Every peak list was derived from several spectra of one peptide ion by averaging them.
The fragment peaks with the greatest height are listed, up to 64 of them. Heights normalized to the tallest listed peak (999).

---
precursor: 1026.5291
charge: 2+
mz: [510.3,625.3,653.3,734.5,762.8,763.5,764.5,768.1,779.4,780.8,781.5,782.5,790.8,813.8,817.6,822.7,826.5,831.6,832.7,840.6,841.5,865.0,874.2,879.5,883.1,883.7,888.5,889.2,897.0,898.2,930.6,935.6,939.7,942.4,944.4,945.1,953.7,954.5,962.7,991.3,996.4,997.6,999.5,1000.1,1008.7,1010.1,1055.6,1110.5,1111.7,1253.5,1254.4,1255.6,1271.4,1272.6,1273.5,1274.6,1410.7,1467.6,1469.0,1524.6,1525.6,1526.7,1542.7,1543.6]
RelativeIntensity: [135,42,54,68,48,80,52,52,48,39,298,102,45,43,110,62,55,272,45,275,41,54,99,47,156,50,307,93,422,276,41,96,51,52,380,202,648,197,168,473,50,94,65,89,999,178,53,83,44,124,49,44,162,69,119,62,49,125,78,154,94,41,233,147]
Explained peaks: y4+ at 510.3, y6+ +RD at 781.5, y8+ +TD at 997.6, y9+ +I at 1110.5, y10+ +Y at 1273.5, y12+ +GH at 1467.6, y12++ at 734.5, y13++ +I at 790.8, b7+ at 779.4, b8+ +Y at 942.4, b9+ +I at 1055.6, b11+ +TD at 1271.4, b13+ +RD at 1542.7, b15++ +HI at 897.0, b16++ +I at 953.7, y7-NH3+ at 879.5, b11-H2O+ at 1253.5, b13-H2O+ at 1524.6, b16-H2O++ at 944.4, y14++ or b14++ at 840.6, y6+ isotope at 782.5, y9+ isotope at 1111.7, b11+ isotope at 1272.6, y10+ isotope at 1274.6, b13+ isotope at 1543.6
Best match: EENVIGHYITDRDHIIK (prob. 0.99)
Mods: none | Formula: C90H142N26O29 | Calculated mass: 2051.0436 Da | From protein: Oxidoreductase YdhF (ydhF, P76187) | Protein positions: 92-108 | Protein's organism: Escherichia coli

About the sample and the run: Sample origin: Escherichia coli. The peptide ions were fragmented by CID. Fragment masses are of low resolution, good to about 0.5 m/z.